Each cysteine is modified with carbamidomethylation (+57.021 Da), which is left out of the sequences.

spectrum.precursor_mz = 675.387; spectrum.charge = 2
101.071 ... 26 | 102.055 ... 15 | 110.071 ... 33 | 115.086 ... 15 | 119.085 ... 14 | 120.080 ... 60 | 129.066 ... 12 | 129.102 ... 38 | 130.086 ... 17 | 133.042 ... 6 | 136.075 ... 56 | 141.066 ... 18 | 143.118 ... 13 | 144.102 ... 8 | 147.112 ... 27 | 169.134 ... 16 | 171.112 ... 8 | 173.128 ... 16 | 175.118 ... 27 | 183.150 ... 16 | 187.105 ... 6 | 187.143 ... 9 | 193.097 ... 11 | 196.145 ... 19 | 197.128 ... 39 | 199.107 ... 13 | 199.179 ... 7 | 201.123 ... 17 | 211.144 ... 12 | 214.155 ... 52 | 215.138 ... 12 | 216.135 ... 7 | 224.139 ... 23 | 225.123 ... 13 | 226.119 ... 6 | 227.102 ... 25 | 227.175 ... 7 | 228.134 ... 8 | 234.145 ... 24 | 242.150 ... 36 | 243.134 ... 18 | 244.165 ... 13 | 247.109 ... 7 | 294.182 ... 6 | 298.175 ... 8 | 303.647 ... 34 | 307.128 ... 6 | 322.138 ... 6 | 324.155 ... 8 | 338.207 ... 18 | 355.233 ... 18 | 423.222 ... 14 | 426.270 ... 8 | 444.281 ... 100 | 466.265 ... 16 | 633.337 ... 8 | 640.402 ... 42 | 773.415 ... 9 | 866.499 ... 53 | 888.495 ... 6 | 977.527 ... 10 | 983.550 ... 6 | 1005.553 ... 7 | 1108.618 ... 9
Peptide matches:
  QLLEPEPVPLSK, 99%
Chemical formula: C62H104N14O19
Backbone bonds with an ion: 7 of 11
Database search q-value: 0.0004
Precursor neutral mass: 1348.759 Da
Order not shown by the fragments: Q1-L2, P5-E6, P7-V8, P9-L10
Peaks accounted for: a1 101.071, imm. E 102.055, y1-H2O 129.102, y1-NH3 130.086, y1 147.112, int. PV-CO 169.134, int. LS-CO 173.128, int. PL-CO 183.150, int. PV 197.128, int. EP-CO 199.107, int. LL-CO 199.179, int. LS 201.123, int. PL 211.144, a2 214.155, int. LE-CO 215.138, y2-H2O 216.135, b2-H2O 224.139, b2-NH3 225.123, int. EP 227.102, int. LL 227.175, y2 234.145, b2 242.150, int. LE 243.134, int. PVP 294.182, int. PLS 298.175, int. PEP 324.155, b3-NH3 338.207, b3 355.233, int. PEPV 423.222, y4-H2O 426.270, y4 444.281, b4-H2O 466.265, y6 640.402, y8 866.499, y9-H2O 977.527, y10 1108.618

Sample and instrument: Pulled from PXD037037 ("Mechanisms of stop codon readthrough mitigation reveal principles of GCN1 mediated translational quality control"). The study's record names Caenorhabditis elegans and Homo sapiens. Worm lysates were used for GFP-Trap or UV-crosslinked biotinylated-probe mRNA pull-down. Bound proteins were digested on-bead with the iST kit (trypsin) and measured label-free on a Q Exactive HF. Cleavage enzyme: trypsin. Peptides were fragmented with HCD and the spectra were recorded on Q Exactive HF.